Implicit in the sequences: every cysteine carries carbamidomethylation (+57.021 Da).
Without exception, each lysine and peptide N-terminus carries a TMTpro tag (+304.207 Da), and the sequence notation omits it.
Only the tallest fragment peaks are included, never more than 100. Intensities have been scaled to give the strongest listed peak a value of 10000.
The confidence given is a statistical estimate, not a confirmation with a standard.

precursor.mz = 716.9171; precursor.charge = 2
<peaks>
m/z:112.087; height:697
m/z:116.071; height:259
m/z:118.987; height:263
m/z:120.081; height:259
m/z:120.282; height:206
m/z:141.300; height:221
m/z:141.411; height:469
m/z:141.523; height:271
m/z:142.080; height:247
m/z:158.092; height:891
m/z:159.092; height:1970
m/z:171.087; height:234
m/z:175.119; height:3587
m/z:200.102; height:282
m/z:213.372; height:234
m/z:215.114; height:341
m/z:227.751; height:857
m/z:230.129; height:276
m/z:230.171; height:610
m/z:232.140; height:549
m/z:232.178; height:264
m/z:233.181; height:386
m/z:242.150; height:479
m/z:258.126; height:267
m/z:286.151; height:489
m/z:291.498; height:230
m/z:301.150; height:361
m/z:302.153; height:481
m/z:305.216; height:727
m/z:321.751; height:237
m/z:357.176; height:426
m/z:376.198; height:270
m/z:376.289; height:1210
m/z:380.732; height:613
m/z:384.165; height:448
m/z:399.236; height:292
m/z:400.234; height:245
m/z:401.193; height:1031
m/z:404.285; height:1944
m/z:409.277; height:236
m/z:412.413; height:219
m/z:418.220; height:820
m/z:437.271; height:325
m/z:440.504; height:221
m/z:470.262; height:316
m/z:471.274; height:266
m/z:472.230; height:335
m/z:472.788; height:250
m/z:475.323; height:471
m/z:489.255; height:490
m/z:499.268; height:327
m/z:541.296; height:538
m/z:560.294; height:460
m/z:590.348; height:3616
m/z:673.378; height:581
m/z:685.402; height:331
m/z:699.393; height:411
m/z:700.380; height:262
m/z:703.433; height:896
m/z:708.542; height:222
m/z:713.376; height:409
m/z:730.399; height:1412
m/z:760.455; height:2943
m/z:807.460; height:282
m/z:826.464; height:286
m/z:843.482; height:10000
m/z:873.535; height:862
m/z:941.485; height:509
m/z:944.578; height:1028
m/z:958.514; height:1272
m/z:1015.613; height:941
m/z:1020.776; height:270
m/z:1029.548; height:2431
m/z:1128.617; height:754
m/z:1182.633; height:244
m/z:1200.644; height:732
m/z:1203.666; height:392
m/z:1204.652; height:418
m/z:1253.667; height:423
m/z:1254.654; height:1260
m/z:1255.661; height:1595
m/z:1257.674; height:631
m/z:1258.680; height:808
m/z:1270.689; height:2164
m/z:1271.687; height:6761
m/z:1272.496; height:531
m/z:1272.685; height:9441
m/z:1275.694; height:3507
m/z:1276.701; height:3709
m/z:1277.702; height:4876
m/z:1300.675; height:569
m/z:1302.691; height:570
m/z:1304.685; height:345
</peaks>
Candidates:
* VADIGLAAWGR (99%)
Intensity explained: 45% | Cleavages seen: 10 of 10 | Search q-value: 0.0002 | Protein's organism: Homo sapiens | Stretches of unproven order: none
Fragment matches:
112.087: immonium R-NH3
158.092: y1-NH3
159.092: immonium W
175.119: y1
215.114: y2-NH3
230.129: int(AW-CO)
232.140: y2
242.150: int(GLA)
258.126: int(AW)
305.216: cleaved tag
357.176: int(ADIG)
376.289: a1
401.193: y3-NH3
404.285: b1
418.220: y3
472.230: y4-NH3
475.323: b2
489.255: y4
560.294: y5
590.348: b3
673.378: y6
703.433: b4
713.376: y7-NH3
730.399: y7
760.455: b5
826.464: y8-NH3
843.482: y8
873.535: b6
941.485: y9-NH3
944.578: b7
958.514: y9
1015.613: b8
1029.548: y10

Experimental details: The sample was prepared from Homo sapiens. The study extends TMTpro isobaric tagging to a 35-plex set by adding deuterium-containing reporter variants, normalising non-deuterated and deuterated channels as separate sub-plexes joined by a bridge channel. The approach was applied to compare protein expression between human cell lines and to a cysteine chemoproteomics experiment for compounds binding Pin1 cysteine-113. Peptides were produced with trypsin as the protease. Method used for fragmentation: HCD.